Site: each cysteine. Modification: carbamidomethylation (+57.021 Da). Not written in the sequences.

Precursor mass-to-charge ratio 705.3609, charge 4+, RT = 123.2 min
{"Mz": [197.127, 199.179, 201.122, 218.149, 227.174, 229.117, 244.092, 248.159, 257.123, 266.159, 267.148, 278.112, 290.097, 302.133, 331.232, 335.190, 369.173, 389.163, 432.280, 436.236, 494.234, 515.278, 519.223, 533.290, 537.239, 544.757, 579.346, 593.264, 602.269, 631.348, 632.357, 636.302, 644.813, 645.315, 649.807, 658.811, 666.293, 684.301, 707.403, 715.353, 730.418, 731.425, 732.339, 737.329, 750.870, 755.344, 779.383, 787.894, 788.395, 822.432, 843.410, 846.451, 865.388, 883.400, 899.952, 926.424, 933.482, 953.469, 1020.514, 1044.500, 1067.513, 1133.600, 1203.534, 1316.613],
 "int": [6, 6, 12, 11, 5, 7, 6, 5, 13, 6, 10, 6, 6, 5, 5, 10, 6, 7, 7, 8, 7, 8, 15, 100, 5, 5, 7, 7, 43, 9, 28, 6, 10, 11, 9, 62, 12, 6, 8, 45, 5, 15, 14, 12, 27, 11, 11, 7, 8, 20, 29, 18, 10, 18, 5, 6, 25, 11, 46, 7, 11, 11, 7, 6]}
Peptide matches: {"KHHAEEPSATDLLAGQLSSDVVPTSTK": "99%"}
Modifications: none
Calculated mass: 2817.4145 Da
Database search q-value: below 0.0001
Protein's organism: Sparus aurata
Stretches of unproven order: K1-H2, H3-E6, P7-A9, T26-K27
Fragment assignments: 197.127 is int(VP), 199.179 is int(LL-CO), 201.122 is int(LS), 227.174 is int(LL), 229.117 is b4-NH3 2+, 248.159 is y2, 257.123 is int(AGQ), 266.159 is b2, 267.148 is y5 2+, 290.097 is int(SSD), 302.133 is int(SDV), 335.190 is y3, 389.163 is int(SSDV), 436.236 is y4, 494.234 is b9 2+, 515.278 is y5-H2O, 533.290 is y5, 544.757 is b10 2+, 593.264 is b11-H2O 2+, 602.269 is b11 2+, 632.357 is y6, 649.807 is b12-H2O 2+, 658.811 is b12 2+, 715.353 is b13 2+, 731.425 is y7, 732.339 is b6, 750.870 is b14 2+, 779.383 is b15 2+, 843.410 is b16 2+, 846.451 is y8, 899.952 is b17 2+, 933.482 is y9, 1020.514 is y10, 1044.500 is b20 2+, 1133.600 is y11, 1203.534 is b11, 1316.613 is b12
Probable second peptide in the scan: EGAAHAFAQYNMDQFTLAK, charge 3, m/z 705.00; its peaks: 218.149 is y2, 331.232 is y3, 432.280 is y4, 537.239 is b6, 579.346 is y5, 707.403 is y6, 755.344 is b8, 822.432 is y7, 883.400 is b9, 953.469 is y8, 1067.513 is y9

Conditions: Species: Sparus aurata. Conditions of this sample: material: skin mucus; treatment: hypoxia. Protease: trypsin. The mass spectrometer was Q Exactive.